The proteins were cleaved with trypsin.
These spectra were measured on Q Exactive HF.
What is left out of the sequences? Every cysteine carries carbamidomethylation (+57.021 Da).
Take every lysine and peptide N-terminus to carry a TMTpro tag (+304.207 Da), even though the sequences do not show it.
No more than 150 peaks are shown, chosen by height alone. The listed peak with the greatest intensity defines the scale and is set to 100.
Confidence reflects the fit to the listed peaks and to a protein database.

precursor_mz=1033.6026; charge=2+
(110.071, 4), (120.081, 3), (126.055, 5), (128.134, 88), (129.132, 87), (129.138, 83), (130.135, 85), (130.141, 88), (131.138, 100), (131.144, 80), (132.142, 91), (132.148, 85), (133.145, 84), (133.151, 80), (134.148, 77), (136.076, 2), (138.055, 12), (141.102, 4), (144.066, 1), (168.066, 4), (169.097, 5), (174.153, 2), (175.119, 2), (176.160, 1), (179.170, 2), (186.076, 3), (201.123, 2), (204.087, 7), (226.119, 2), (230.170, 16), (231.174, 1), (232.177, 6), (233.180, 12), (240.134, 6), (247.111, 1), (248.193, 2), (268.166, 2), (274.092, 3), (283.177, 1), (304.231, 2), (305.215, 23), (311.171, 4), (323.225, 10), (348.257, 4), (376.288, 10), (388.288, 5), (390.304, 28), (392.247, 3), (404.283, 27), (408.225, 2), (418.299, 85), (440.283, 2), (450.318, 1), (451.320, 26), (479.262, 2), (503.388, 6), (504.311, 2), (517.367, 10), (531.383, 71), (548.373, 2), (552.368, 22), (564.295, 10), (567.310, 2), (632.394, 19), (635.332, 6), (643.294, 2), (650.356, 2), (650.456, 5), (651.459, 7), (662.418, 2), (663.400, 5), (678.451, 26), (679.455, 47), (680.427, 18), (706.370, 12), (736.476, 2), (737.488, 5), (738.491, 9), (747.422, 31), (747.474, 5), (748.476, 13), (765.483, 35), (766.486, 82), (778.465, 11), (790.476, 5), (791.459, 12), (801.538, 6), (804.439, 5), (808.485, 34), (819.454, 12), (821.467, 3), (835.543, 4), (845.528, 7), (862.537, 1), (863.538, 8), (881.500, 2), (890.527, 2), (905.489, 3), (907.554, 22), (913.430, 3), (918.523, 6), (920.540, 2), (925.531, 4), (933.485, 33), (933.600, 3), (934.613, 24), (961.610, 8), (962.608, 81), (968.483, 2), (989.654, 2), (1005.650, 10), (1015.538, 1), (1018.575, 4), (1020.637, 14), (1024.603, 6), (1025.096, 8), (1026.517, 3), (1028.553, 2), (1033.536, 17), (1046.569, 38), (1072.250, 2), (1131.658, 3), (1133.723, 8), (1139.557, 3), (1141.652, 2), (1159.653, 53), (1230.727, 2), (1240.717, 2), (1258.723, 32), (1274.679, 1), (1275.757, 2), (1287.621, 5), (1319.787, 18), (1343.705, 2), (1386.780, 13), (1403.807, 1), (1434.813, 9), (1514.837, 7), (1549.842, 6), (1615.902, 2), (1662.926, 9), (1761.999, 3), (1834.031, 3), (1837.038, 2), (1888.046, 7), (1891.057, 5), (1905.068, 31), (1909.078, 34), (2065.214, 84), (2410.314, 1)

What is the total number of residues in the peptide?
13 residues in total.

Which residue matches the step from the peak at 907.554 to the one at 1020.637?
Here the gap is 113.083, a match for leucine or isoleucine (L/I) with its residue mass of 113.084.

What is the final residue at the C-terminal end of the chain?
Lysine (K)

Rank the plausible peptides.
{"VLDDGELLVQQTK": 0.99}

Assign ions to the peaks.
reporter	128.134
reporter	129.132
reporter	129.138
reporter	130.135
reporter	130.141
reporter	131.138
reporter	131.144
reporter	132.142
reporter	132.148
reporter	133.145
reporter	133.151
reporter	134.148
tag ion	305.215
a1	376.288
b1	404.283
y1	451.320
b2	517.367
y2	552.368
b3	632.394
y3-H2O	662.418
y3-NH3	663.400
y3	680.427
b4	747.422
y4-H2O	790.476
y4-NH3	791.459
b5	804.439
y4	808.485
y5-NH3	890.527
a6	905.489
y5	907.554
b6	933.485
a7	1018.575
y6	1020.637
p-H2O^2	1024.603
p-H2O^2 isotope	1025.096
b7-H2O	1028.553
b7	1046.569
a8	1131.658
y7	1133.723
b8-H2O	1141.652
b8	1159.653
a9	1230.727
b9-H2O	1240.717
b9	1258.723
y9	1319.787
b10	1386.780
y10	1434.813
b11	1514.837
y11	1549.842
y12	1662.926

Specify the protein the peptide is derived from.
Vesicle-fusing ATPase (Nsf, Q9QUL6), residues 517 to 529.

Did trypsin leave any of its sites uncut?
Zero missed sites.